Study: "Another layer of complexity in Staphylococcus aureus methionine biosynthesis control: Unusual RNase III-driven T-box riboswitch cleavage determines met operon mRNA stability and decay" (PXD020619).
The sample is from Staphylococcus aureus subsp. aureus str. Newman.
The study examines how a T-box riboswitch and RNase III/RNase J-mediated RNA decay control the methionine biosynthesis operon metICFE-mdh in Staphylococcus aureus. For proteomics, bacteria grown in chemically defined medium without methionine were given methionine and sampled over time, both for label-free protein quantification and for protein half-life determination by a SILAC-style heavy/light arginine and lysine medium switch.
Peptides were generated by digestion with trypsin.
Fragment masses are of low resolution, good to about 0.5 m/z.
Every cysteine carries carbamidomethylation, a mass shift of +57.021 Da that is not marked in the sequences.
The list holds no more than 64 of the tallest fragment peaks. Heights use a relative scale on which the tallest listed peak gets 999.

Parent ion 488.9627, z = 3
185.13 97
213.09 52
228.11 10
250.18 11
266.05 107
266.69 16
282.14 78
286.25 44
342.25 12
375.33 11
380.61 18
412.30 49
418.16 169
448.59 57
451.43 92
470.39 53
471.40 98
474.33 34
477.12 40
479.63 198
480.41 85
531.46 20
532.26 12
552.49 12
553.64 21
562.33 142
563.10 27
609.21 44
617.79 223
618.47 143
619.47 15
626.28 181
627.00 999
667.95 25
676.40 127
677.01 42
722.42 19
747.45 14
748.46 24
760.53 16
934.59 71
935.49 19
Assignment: LVENIK(+8)NDLK(+8)PR(+10)
Estimated confidence: medium
Also possible: LVENIK(+8)NDIK(+8)PR(+10) (very low)
Measured neutral mass: 1463.866 Da
Ion assignments (first sequence): y1+ (185.13), y2+ (282.14), y3+ (418.16), y4+ (531.46), y4++ (266.05), y9++ (562.33), y10++ (627.00), y11++ (676.40), y11+++ (451.43), b2+ (213.09), b8+ (934.59), y10-H2O++ (617.79), b8+ M+1 (935.49)